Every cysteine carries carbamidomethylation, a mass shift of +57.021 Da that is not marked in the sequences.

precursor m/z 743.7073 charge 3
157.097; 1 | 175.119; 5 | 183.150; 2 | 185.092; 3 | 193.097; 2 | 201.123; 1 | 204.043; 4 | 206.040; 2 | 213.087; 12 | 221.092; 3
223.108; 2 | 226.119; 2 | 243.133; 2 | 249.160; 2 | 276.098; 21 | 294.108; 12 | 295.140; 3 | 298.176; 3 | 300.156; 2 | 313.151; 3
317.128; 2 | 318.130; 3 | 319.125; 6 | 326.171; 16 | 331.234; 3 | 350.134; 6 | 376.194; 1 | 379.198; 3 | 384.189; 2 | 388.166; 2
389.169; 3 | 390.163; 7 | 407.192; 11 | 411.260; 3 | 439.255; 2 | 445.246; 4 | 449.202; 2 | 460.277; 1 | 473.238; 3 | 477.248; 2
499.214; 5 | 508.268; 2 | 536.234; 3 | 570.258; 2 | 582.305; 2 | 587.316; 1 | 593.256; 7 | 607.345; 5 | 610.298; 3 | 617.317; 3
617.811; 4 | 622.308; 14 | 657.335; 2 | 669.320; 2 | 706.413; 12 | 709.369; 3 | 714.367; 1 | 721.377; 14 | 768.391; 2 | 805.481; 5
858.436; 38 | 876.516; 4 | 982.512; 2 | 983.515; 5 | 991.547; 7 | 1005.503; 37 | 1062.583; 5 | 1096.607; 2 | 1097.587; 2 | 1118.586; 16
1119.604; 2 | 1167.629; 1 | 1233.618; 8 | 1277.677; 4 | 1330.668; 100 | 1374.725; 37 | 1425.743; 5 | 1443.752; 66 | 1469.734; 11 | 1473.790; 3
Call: (+43.01)-SYIEGYVPSQADAVVFEALK
Assignment confidence: fairly high
Close rivals: none
Modified residues: carbamylation on the N-terminus | Theoretical neutral mass: 2228.1001 Da | Matched intensity: 27% | Organism: Nematostella vectensis | Observed mass: 2228.100 Da | Order not shown by the fragments: S1-Y2, S9-Q10, A18-K20
Labelled peaks: b2-18 at 276.10, b2 at 294.11, internal PSQ-18 at 295.14, internal IEG at 300.16, internal PSQ at 313.15, y3 at 331.23, internal EGY at 350.13, a3 at 379.20, internal PSQA at 384.19, b3 at 407.19, internal EGYV at 449.20, y4 at 460.28, internal PSQAD at 499.21, b4 at 536.23, y11-17^2+ at 587.32, b5 at 593.26, y5 at 607.35, y6 at 706.41, y7 at 805.48, y8 at 876.52, y9 at 991.55, y10 at 1062.58, y12 at 1277.68, y13 at 1374.73, y14 at 1473.79

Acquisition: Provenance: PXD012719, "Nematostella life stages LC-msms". Sample from Nematostella vectensis. The peptides result from digestion with trypsin. The data come from Q Exactive. The software merged each recognised isotope cluster into one peak at charge 1.